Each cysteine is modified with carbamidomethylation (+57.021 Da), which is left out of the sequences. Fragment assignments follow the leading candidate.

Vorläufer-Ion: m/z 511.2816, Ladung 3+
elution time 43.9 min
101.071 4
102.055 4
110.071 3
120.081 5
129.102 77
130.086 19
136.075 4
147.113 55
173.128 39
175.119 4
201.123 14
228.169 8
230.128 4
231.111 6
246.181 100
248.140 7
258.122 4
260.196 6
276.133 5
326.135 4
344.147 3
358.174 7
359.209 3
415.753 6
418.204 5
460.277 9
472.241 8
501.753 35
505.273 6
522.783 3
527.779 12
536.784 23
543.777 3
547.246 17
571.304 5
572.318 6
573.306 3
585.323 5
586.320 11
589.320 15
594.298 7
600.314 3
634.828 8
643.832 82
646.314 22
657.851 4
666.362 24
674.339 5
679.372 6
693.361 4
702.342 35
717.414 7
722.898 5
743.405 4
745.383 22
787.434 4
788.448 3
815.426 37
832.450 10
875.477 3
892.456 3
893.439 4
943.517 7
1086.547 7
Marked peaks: 102.055 [imm E], 129.102 [y1-H2O], 130.086 [y1-NH3], 147.113 [y1], 173.128 [a2], 201.123 [b2], 228.169 [y2-H2O], 246.181 [y2], 326.135 [internal-EVD-H2O], 344.147 [internal-EVD], 359.209 [y6++], 415.753 [y7++], 460.277 [y4], 472.241 [internal-KEVD], 527.779 [b9-H2O++], 536.784 [b9++], 571.304 [y5-H2O], 586.320 [b10++], 589.320 [y5], 634.828 [b11-H2O++], 643.832 [b11++], 657.851 [y11-NH3++], 666.362 [y11++], 693.361 [b12++], 702.342 [b6], 717.414 [y6], 722.898 [y12++], 787.434 [a7], 815.426 [b7], 943.517 [b8]
Best hit: SLSREELKEVDVK 99%
Modified residues: none | Molecular formula: C65H114N18O24 | Theoretical neutral mass: 1530.8253 Da | Error: -1.5 ppm | Explained intensity: 72% | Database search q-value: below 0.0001

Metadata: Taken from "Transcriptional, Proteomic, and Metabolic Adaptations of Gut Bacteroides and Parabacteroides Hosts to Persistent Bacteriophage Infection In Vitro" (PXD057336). Digestion: trypsin. Acquired on Orbitrap Exploris 480 with HCD.